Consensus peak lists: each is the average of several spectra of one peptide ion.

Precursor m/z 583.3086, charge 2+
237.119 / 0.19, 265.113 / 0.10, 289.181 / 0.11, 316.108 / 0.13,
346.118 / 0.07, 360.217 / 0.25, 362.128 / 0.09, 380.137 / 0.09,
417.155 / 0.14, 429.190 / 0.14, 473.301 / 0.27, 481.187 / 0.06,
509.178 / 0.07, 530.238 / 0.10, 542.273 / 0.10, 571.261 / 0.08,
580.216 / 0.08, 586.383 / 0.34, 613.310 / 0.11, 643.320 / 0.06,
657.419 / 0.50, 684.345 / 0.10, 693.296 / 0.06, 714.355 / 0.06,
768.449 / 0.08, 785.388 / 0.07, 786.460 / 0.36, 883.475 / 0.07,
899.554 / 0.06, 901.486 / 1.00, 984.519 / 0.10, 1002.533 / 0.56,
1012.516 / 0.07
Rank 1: YTDEALIAAAK
Assignment confidence: 0.99
Close rivals: none
Mods: none | Calculated mass: 1164.6027 Da | Share of listed intensity explained: 86% | Bonds covered: 8 of 10
Peak assignments: 901.486 -> y9 | 1002.533 -> y10 | 657.419 -> y7 | 786.460 -> y8 | 586.383 -> y6 | 473.301 -> y5 | 360.217 -> y4 | 237.119 -> a2 | 417.155 -> int(TDEA) | 429.190 -> int(DEAL) | 316.108 -> int(DEA) | 289.181 -> y3 | 984.519 -> y10-H2O | 265.113 -> b2 | 380.137 -> b3 | 362.128 -> b3-H2O | 768.449 -> y8-H2O | 580.216 -> b5 | 346.118 -> int(TDE) | 883.475 -> y9-H2O | 509.178 -> b4 | 693.296 -> b6 | 481.187 -> a4

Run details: The sample was obtained from Zea mays. Fragmentation: CID.